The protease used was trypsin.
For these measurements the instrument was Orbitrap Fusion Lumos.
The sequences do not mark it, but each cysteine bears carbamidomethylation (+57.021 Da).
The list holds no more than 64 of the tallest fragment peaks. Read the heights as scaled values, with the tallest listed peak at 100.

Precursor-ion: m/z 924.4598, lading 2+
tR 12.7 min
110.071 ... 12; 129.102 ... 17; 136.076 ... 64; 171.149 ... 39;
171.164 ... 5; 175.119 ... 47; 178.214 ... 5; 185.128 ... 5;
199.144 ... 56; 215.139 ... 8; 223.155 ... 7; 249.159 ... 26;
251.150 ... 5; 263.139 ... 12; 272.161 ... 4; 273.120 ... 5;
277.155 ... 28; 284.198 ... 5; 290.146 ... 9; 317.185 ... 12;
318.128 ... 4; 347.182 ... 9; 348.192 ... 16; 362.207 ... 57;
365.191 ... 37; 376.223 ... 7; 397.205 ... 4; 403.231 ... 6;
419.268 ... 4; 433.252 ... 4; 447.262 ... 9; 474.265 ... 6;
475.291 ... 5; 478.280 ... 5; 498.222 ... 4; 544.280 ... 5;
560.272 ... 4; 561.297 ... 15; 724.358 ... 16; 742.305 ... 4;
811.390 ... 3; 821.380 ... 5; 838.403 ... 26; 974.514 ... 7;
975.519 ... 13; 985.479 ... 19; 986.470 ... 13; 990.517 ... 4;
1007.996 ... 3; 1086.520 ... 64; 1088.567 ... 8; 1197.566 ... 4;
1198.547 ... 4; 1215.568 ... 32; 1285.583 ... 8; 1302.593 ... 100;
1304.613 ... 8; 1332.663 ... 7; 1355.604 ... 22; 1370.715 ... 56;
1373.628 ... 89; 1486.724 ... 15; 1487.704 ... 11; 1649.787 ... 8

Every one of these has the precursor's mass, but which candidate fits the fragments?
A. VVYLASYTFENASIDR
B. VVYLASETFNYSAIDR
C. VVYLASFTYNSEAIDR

Result: B, VVYLASETFNYSAIDR. Matched ions (b and y): 12 for A, 17 for B and 12 for C.

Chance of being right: 99%
Explained peaks: 136.076 = immonium Y, 171.149 = a2, 175.119 = y1, 185.128 = internal LA, 199.144 = b2, 249.159 = internal YL-CO, 263.139 = internal VY, 272.161 = internal LAS, 273.120 = y2-NH3, 277.155 = internal YL, 290.146 = y2, 318.128 = internal SET, 348.192 = internal YLA, 362.207 = b3, 376.223 = internal VYL, 403.231 = y3, 447.262 = internal VYLA, 474.265 = y4, 475.291 = b4, 544.280 = y5-NH3, 561.297 = y5, 724.358 = y6, 821.380 = y7-NH3, 838.403 = y7, 985.479 = y8, 1086.520 = y9, 1197.566 = y10-H2O, 1198.547 = y10-NH3, 1215.568 = y10, 1285.583 = y11-NH3, 1302.593 = y11, 1355.604 = y12-H2O, 1373.628 = y12, 1486.724 = y13, 1649.787 = y14